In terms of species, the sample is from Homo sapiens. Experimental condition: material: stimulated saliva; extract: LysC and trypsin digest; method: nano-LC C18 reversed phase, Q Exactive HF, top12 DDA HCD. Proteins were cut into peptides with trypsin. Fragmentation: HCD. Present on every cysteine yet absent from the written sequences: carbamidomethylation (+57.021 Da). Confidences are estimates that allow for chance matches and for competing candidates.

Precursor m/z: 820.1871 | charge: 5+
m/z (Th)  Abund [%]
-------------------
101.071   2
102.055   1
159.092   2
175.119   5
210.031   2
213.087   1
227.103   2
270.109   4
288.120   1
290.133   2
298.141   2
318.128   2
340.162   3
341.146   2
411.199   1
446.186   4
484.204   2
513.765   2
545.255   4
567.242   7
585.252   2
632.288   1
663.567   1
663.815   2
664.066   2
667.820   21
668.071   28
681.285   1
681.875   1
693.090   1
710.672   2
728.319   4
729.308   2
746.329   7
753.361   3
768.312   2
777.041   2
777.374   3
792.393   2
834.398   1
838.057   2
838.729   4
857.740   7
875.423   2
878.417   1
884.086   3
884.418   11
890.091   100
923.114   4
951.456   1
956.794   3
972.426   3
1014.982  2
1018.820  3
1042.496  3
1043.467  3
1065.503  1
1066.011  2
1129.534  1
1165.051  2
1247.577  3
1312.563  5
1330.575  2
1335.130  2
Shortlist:
* WMQVSNPEAGETVPGGQAQTGASTESGRQEWSSTHPRR (confidence 99%)
Formula: C170H262N56O61S
Precursor error: +3.6 ppm
Protein's organism: Homo sapiens
Identified fragments: Q immonium at 101.071, E immonium at 102.055, W immonium at 159.092, y1 at 175.119, internal-PE at 227.103, internal-GET-H2O at 270.109, internal-GET at 288.120, a2 at 290.133, internal-PEA at 298.141, b2 at 318.128, internal-PGGQ at 340.162, internal-NPE at 341.146, internal-PGGQA at 411.199, b3 at 446.186, internal-PEAGE at 484.204, y8^2+ at 513.765, b4 at 545.255, internal-PEAGET at 585.252, b5 at 632.288, y19^3+ at 710.672, b6-H2O at 728.319, b6-NH3 at 729.308, b6 at 746.329, y20^3+ at 753.361, y21^3+ at 777.041, y21^3+ 13C at 777.374, y13^2+ at 792.393, y23^3+ at 838.729, y24^3+ at 857.740, y25^3+ at 890.091, y26^3+ at 923.114, y27^3+ at 956.794, b8 at 972.426, y18^2+ at 1014.982, y29^3+ at 1018.820, y30^3+ at 1042.496, b9 at 1043.467, y19^2+ at 1065.503, y19^2+ 13C at 1066.011, y20^2+ at 1129.534, y21^2+ at 1165.051, b12-H2O at 1312.563, b12 at 1330.575